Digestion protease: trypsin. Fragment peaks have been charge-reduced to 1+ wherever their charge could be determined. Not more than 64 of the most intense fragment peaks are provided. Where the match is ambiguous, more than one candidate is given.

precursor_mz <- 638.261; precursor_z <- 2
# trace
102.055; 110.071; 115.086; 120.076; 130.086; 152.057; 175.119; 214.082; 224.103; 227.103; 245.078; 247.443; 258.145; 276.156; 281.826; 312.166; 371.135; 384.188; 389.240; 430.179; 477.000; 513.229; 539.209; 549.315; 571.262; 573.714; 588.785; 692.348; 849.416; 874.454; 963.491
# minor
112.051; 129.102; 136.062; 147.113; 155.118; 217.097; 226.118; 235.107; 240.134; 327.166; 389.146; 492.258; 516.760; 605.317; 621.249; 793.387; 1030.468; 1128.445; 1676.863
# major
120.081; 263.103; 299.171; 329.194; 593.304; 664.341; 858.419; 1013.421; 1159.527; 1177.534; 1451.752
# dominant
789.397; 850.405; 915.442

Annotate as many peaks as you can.
ion	m/z
y1	147.113
y2	276.156
y3	389.240
y5	605.317
y6	692.348
y7	789.397
y9	1013.421
y10	1128.445
b2	263.103
y1-H2O	129.102
y1-NH3	130.086
y2-H2O	258.145
y8-H3PO4	858.419
y9-H3PO4	915.442
y10-H3PO4	1030.468
b4-H3PO4	389.146
a2	235.107
immonium E	102.055
immonium F	120.081

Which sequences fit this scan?
  FDGS[Phospho]PSSEIEK [almost certain, 99%]